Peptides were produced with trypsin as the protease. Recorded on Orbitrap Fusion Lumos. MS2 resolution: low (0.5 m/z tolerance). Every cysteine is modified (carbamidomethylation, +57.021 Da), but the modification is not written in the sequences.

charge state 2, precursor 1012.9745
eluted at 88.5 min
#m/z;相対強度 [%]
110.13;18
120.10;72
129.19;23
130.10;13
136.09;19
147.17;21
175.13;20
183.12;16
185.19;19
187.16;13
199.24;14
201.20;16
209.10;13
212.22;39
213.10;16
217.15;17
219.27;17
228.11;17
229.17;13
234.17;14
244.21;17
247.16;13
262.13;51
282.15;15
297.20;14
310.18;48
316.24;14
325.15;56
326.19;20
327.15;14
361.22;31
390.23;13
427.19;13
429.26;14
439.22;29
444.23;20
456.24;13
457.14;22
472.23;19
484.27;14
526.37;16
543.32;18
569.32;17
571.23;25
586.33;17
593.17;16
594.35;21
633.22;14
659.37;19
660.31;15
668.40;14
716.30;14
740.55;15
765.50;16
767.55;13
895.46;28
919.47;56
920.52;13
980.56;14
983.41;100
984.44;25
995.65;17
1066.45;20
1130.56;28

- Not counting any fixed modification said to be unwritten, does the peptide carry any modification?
  Yes, list cyclisation to pyroglutamate on the N-terminus and oxidation on M14.

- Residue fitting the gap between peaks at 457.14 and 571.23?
  Observed 114.09, residue mass 114.04, matched to asparagine (N).

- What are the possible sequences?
  [-17.0265]-QVVFNPNLFPYENM[+15.9949]EGK
Confidence: 99%

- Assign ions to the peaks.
  147.17 y1
594.35 y5
983.41 y8
1130.56 y9
310.18 b3
457.14 b4
571.23 b5
668.40 b6
895.46 b8
129.19 y1-H2O
187.16 y2-NH3
316.24 y3-NH3
439.22 b4-H2O
765.50 b7-NH3
183.12 a2
282.15 a3
429.26 a4
543.32 a5
120.10 imm F
136.09 imm Y
984.44 y8 M+1

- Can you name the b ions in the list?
  b3, b4, b5, b6 and b8.

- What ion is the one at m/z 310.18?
  The identity of the m/z 310.18 peak is b3: the first 3 residues (QVV), charge 1+.

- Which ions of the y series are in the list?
  y1, y5, y8 and y9.